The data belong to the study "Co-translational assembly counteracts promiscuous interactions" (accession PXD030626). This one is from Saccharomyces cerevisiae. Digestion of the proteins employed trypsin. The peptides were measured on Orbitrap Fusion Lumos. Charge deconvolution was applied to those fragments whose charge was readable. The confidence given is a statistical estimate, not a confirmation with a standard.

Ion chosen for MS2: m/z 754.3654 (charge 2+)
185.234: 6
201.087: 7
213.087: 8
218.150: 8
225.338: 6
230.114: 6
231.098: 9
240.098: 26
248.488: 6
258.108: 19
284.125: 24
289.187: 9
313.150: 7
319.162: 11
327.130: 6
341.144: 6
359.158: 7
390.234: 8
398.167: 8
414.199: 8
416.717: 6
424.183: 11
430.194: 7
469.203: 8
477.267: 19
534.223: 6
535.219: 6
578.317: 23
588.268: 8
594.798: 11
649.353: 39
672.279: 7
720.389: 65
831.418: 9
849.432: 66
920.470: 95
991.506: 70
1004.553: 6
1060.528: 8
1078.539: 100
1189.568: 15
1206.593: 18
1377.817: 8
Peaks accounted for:
mz,ion
218.150,y2+
289.187,y3+
390.234,y4+
477.267,y5+
578.317,y6+
649.353,y7+
720.389,y8+
849.432,y9+
920.470,y10+
991.506,y11+
1078.539,y12+
1206.593,y13+
430.194,b4+
588.268,b6+
831.418,y9-H2O+
1060.528,y12-H2O+
1189.568,y13-NH3+
594.798,y13-H2O++
284.125,b3-H2O+
201.087,internal-AE
213.087,internal-TE-H2O
230.114,internal-SAA
231.098,internal-TE
240.098,internal-EQ-H2O
258.108,internal-EQ
341.144,internal-TEQ-H2O
359.158,internal-TEQ
Suggested sequence: ATEQSAAEAATSTAAK 0.99
Modifications: none
Theoretical neutral mass: 1506.7162 Da
Share of listed intensity explained: 86%
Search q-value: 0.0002
Source protein: SET domain-containing protein 3 (SET3, P36124)
Organism: Saccharomyces cerevisiae
Order not fixed by the main ion series: A1-E3, A15-K16